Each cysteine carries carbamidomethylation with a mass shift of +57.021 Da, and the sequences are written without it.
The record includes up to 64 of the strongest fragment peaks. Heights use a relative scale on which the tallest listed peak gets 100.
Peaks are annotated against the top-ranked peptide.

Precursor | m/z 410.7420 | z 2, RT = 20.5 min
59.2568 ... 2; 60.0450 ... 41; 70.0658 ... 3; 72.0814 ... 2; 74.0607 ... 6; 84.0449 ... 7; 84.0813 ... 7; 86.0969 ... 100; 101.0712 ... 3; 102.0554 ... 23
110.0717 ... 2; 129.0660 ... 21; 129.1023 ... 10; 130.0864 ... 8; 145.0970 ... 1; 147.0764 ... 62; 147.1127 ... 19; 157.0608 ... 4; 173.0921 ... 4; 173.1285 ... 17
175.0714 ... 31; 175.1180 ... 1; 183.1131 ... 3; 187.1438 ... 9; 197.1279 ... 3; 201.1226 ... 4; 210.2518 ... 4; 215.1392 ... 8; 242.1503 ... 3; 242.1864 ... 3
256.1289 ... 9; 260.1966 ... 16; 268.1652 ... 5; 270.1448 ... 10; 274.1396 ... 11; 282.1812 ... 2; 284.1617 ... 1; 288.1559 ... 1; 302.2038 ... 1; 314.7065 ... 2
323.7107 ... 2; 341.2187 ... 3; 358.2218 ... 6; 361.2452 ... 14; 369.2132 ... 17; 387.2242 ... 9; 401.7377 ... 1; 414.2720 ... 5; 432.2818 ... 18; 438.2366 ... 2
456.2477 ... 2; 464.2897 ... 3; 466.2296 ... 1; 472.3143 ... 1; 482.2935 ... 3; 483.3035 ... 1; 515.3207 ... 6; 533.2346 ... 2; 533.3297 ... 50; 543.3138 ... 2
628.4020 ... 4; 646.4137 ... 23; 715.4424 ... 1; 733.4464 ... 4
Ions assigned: y1 = 147.1127; y2 = 260.1966; y3 = 361.2452; y4 = 432.2818; y5 = 533.3297; y6 = 646.4137; y6(2+) = 323.7107; y7 = 733.4464; b2 = 175.0714; b3 = 288.1559; y1-H2O = 129.1023; y1-NH3 = 130.0864; y2-H2O = 242.1864; y4-H2O = 414.2720; y5-H2O = 515.3207; y6-H2O = 628.4020; y6-H2O(2+) = 314.7065; y7-H2O = 715.4424; y7-H2O(2+) = 358.2218; b2-H2O = 157.0608; b3-H2O = 270.1448; a1 = 60.0450; a2 = 147.0764; precursor-H2O(2+) = 401.7377; int TA-CO = 145.0970; int TA = 173.0921; int SL-CO = 173.1285; int SL-H2O = 183.1131; int LT-CO = 187.1438; int LT-H2O = 197.1279; int SL = 201.1226; int LT = 215.1392; int TAT-H2O = 256.1289; int TAT = 274.1396; int LTAT = 387.2242; T immonium = 74.0607; K-NH3 immonium = 84.0813; L/I immonium = 86.0969
Peptide: SSLTATIK
Confidence: very strong
Theoretical neutral mass: 819.4702 Da | Precursor error: -0.9 ppm | Intensity explained: 82% | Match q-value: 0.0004 | Order not fixed by the main ion series: none

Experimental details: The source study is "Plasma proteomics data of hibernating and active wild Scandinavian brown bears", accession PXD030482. The sample material stems from Ursus arctos arctos. EDTA plasma denatured with deoxycholate, reduced, alkylated, 50K MWCO filtration, permeate trypsin digested, StageTip desalted; nanoLC (C18, 60 min gradient) Q Exactive HF, data-dependent top-20 HCD, positive mode. The sample: material: blood plasma (EDTA); extract: 50K MWCO filter permeate. Proteins were subjected to digestion with trypsin. Mass spectrometer: Q Exactive HF. Fragmentation method: HCD.